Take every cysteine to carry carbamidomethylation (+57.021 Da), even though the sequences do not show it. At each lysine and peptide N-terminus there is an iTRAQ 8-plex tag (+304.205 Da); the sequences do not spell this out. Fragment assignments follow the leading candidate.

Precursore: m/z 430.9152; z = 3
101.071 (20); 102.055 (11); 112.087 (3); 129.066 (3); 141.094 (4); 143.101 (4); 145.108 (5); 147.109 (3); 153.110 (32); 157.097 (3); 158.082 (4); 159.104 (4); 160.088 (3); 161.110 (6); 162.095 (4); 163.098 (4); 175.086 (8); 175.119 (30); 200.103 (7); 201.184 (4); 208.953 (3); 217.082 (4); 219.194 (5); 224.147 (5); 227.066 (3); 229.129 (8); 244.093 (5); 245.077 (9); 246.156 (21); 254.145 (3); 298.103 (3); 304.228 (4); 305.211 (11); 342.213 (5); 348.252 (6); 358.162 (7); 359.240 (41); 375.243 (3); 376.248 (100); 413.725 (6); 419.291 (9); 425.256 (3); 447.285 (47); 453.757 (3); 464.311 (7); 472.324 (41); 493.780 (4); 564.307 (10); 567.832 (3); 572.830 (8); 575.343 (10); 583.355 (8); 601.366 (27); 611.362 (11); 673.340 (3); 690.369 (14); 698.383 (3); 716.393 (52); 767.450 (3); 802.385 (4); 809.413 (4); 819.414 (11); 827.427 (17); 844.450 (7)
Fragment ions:
175.12 y1 +R
246.16 y2 +A
359.24 y3 +L
472.32 y4 +L
601.37 y5 +Q(+0.98)
716.39 y6 +D
844.45 y7 +Q
376.25 b1 +A
447.29 b2 +A
575.34 b3 +Q
690.37 b4 +D
819.41 b5 +Q(+0.98)
229.13 y2-NH3
342.21 y3-NH3
698.38 y6-H2O
827.43 y7-NH3
413.73 y7-H2O++
673.34 b4-NH3
802.39 b5-NH3
348.25 a1
419.29 a2
200.10 internal-AQ
217.08 internal-DQ(+0.98)-CO
244.09 internal-QD
245.08 internal-DQ(+0.98)
358.16 internal-DQ(+0.98)L
101.07 imm Q
112.09 imm R-NH3
305.21 cleaved tag
Best hit: AAQDQ(+0.98)LLAR
Probability correct: 99%
Theoretical neutral mass: 1289.7246 Da
Protein: Fructose-bisphosphate aldolase (PTTT1_LOCUS32961, A0A8J9TRB0)
Residues whose order the peaks leave open: none

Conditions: Organism: Phaeodactylum tricornutum. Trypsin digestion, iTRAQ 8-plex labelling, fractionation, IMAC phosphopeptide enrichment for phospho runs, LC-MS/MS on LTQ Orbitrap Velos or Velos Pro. Experimental condition: material: cells. Cleavage enzyme: trypsin. Spectrometer: LTQ Orbitrap Velos.